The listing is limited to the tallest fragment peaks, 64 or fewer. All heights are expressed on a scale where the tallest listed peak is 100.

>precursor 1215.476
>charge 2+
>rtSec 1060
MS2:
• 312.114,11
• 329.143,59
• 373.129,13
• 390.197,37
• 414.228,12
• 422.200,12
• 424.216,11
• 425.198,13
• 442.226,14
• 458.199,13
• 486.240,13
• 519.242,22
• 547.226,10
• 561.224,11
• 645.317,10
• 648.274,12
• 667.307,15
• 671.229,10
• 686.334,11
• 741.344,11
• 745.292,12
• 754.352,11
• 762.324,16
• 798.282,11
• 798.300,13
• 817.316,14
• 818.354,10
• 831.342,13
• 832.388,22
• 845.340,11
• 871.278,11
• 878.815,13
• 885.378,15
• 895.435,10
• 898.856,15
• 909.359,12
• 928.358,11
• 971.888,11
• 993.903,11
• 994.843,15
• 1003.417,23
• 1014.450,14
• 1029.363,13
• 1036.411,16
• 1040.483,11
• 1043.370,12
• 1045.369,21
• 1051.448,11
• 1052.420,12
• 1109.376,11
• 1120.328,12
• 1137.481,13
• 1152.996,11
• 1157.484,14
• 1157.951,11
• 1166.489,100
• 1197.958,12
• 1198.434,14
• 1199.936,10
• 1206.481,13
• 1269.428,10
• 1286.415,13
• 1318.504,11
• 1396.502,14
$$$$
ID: AEQLQDAEEEKDDS[Phospho]NEEENK
Probability correct: 99%
Formula: C92H145N26O49P; Intensity explained: 43%; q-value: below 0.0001; Taxon: Homo sapiens; Neutral mass: 2428.937 Da; Residues the ladder does not order: A1-Q3, Q5-E8, E10-S14, E18-K20
What each peak is: 390.197 -> y3; 519.242 -> y4; 648.274 -> y5; 762.324 -> y6; 994.843 -> y16^2+; 329.143 -> b3; 442.226 -> b4; 885.378 -> b8; 1014.450 -> b9; 745.292 -> y6-17; 831.342 -> y7-98; 312.114 -> b3-17; 424.216 -> b4-18; 425.198 -> b4-17; 667.307 -> b6-18; 971.888 -> b17-98^2+; 1036.411 -> b18-98^2+; 1166.489 -> parent-98^2+; 1206.481 -> parent-18^2+

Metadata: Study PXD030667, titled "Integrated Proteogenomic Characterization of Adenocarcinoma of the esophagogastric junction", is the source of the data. The sample derives from Homo sapiens. Protein digestion was performed with trypsin. Instrument for these spectra: autoflex.